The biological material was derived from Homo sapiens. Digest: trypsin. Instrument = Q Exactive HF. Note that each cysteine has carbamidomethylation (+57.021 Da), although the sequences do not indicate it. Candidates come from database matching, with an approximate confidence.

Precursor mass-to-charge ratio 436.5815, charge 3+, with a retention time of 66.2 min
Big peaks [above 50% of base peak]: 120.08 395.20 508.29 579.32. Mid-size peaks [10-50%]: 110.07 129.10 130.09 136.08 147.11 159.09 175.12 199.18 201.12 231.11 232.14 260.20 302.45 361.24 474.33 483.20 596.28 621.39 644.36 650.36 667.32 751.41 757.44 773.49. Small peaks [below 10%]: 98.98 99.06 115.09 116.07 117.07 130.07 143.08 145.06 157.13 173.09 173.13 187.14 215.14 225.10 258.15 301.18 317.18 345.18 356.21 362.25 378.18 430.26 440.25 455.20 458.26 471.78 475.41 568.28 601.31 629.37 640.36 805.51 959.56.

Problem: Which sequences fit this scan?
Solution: LSSGLVTAALYGR
Probability: 0.99

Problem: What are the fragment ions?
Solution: y3 (395.20) | y5 (579.32) | y4 (508.29) | y6 (650.36) | Imm-Y (136.08) | y1 (175.12) | y7 (751.41) | b2 (201.12) | y2 (232.14) | a2 (173.13) | b4 (345.18) | internal SGL (258.15) | a4 (317.18) | y3-NH3 (378.18) | b5 (458.26) | b7-H2O (640.36) | b5-H2O (440.25)

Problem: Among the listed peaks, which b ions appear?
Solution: b2, b4 and b5.

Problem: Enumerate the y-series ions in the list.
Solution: y1, y2, y3, y4, y5, y6 and y7.

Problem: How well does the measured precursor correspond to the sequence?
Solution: Against the calculated m/z of 436.5821, the error is -1.4 ppm.